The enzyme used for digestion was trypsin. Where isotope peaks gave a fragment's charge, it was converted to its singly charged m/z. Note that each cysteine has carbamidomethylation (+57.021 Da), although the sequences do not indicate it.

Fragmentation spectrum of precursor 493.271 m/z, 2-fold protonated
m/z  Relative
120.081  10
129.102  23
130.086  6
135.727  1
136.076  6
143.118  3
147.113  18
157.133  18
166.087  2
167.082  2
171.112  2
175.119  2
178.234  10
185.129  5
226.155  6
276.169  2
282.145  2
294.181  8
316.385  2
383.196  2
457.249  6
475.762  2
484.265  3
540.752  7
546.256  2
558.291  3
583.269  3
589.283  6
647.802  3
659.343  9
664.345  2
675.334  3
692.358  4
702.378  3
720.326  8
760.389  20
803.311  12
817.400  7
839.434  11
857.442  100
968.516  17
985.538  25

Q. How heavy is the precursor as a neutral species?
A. From (m/z − 1.00728) × 2 we get 984.527 Da.

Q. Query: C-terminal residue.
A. K = lysine.

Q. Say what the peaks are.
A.
| m/z | ion |
|---|---|
| 120.08 | imm(F) |
| 129.10 | y1-H2O |
| 130.09 | y1-NH3 |
| 136.08 | imm(Y) |
| 147.11 | y1 |
| 226.16 | b2 |
| 276.17 | y2-H2O |
| 294.18 | y2 |
| 457.25 | y3 |
| 484.27 | precursor-H2O 2+ |
| 558.29 | y4 |
| 659.34 | y5 |
| 675.33 | b6-NH3 |
| 692.36 | b6 |
| 760.39 | y6 |
| 839.43 | b7 |
| 857.44 | y7 |
| 985.54 | precursor |

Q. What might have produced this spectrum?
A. KPTTTYFK
Probability correct: 0.99
Next best: none

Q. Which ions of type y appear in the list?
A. y1, y2, y3, y4, y5, y6 and y7.

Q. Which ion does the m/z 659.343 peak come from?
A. Identity of m/z 659.343: y5 - the last 5 residues (TTYFK), charge 1+.

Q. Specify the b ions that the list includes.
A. b2, b6 and b7.

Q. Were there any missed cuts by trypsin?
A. No missed cleavages.